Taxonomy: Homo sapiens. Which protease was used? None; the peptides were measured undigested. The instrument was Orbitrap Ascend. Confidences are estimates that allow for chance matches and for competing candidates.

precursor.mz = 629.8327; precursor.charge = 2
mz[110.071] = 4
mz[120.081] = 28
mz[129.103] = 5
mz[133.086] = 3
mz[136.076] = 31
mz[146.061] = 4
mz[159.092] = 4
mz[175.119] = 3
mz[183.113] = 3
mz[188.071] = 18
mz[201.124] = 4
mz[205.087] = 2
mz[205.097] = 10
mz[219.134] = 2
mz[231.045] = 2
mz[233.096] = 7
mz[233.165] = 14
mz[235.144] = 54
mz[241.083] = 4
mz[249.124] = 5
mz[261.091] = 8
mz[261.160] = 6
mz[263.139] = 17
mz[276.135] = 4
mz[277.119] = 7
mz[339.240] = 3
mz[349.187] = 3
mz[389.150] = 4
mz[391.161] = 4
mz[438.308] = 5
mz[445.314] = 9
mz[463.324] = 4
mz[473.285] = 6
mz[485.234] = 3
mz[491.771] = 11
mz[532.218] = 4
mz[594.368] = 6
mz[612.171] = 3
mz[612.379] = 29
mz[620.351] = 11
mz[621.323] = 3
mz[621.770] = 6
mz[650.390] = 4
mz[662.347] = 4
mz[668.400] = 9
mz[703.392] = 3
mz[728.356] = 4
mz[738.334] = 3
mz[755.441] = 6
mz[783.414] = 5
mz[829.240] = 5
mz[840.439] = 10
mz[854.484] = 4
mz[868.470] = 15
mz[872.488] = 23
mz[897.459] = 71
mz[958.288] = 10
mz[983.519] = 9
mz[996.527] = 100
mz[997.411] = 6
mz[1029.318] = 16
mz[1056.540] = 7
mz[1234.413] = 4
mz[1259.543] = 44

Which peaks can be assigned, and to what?
175.119 (y1+ +R); 473.285 (y4+ +GIQ); 620.351 (y5+ +F); 783.414 (y6+ +Y); 840.439 (y7+ +G); 897.459 (y8+ +G); 996.527 (y9+ +V); 263.139 (b2+ +YV); 235.144 (a2+); 621.323 (precursor-NH3++); 120.081 (F immonium); 136.076 (Y immonium)

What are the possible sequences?
YVVGGYFGIQR, near certain, 99%
Apparently also in the isolation window: MEQPIKVTEW/2 at m/z 630.82, with 205.097 (y1+); 261.091 (b2+); 389.150 (b3+); 662.347 (y5+); 872.488 (y7+); 1056.540 (b9+)